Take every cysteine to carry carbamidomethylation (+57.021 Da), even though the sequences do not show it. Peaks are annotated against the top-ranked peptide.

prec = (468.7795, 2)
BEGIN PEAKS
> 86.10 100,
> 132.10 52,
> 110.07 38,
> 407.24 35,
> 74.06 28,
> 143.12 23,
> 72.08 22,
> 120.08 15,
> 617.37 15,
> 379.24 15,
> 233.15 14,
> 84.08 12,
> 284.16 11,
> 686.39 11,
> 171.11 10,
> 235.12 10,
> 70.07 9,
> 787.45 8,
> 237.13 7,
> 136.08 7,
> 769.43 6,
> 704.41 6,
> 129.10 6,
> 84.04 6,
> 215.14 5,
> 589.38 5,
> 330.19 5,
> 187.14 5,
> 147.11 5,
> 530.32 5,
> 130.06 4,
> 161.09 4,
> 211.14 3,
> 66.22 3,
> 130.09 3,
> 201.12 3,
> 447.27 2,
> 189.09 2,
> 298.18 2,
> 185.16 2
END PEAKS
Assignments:
imm P: 70.07
imm V: 72.08
imm T: 74.06
imm L/I: 86.10
imm H: 110.07
y1: 132.10
a2: 143.12
internal ST-CO: 161.09
b2: 171.11
internal ST: 189.09
internal LS: 201.12
internal PL: 211.14
y2-H2O: 215.14
y2: 233.15
internal HP: 235.12
internal VH: 237.13
internal PLS: 298.18
a4: 379.24
b4: 407.24
internal LVHP: 447.27
y5: 530.32
a6: 589.38
b6: 617.37
b7-H2O: 686.39
b7: 704.41
b8-H2O: 787.45
Putative peptide: GLVHPLSTL
Chance of being right: 99%
Next best: nothing close
PTMs: none
Chemical formula: C43H73N11O12
Mass error: +0.5 ppm
Bond coverage: 5 of 8
Order not shown by the fragments: G1-L2, V3-H4, P5-L6

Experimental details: Protease for the digest: trypsin. Source instrument: Q Exactive Plus.